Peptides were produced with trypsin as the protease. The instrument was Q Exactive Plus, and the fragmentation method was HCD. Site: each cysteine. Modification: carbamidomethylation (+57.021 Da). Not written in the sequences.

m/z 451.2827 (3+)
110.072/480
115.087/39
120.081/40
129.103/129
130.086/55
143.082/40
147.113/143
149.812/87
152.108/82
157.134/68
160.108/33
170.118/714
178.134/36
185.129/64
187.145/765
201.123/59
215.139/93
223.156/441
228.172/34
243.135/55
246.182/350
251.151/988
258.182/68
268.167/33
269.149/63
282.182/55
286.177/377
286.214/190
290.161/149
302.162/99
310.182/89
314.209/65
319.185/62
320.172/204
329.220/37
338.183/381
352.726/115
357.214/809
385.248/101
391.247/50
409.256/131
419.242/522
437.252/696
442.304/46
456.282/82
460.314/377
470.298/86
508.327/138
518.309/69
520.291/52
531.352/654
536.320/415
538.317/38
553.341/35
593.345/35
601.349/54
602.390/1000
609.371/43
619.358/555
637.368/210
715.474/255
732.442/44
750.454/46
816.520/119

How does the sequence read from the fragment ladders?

The precursor m/z of 451.2827 at charge 3+ translates to a neutral mass of 1350.826 Da.

y series, C-terminal residue first, counted from water plus a proton (19.018):
y1 147.113: +128.095 = K
y2 246.182: +99.069 = V
y 460.314: +214.132 = a gap, perhaps L/I + T
y 531.352: +71.038 = A
y 602.390: +71.038 = A
y 715.474: +113.084 = L/I
y 816.520: +101.046 = T
Remainder from the last y ion to MH+: 535.31 = a gap that this step does not resolve

b ladder, read from the N-terminal end, beginning with a proton (1.007):
b2 251.151: +250.144 = a gap, perhaps H + L/I
b3 338.183: +87.032 = S
b4 437.252: +99.069 = V
b5 536.320: +99.068 = V
b6 637.368: +101.048 = T
b7 750.454: +113.086 = L/I

Partial sequence: [250.144]SVVTLAA[214.132]VK. Any L could be I.

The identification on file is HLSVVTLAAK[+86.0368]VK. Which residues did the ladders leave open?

The gap of 250.144 is HL, calculated 250.143.
The gap of 214.132 is K[+86.0368], calculated 214.132.
The peptide's calculated mass is 1350.823 Da.

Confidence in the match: 0.90
Fragment assignments: 147.113 y1; 246.182 y2; 460.314 y3; 531.352 y4; 602.390 y5; 715.474 y6; 816.520 y7; 251.151 b2; 338.183 b3; 437.252 b4; 536.320 b5; 637.368 b6; 319.185 b6++; 750.454 b7; 129.103 y1-H2O; 130.086 y1-NH3; 228.172 y2-H2O; 442.304 y3-H2O; 320.172 b3-H2O; 419.242 b4-H2O; 518.309 b5-H2O; 619.358 b6-H2O; 732.442 b7-H2O; 223.156 a2; 409.256 a4; 508.327 a5; 609.371 a6; 115.087 internal-AA-CO; 143.082 internal-AA; 157.134 internal-LA-CO; 185.129 internal-LA; 187.145 internal-TL-CO; 201.123 internal-LS; 215.139 internal-TL; 258.182 internal-AK[+86.0368]-CO; 286.177 internal-AK[+86.0368]; 286.214 internal-K[+86.0368]V-CO; 314.209 internal-K[+86.0368]V; 357.214 internal-AAK[+86.0368]; 385.248 internal-AK[+86.0368]V; 456.282 internal-AAK[+86.0368]V; 470.298 internal-LAAK[+86.0368]; 110.072 immonium H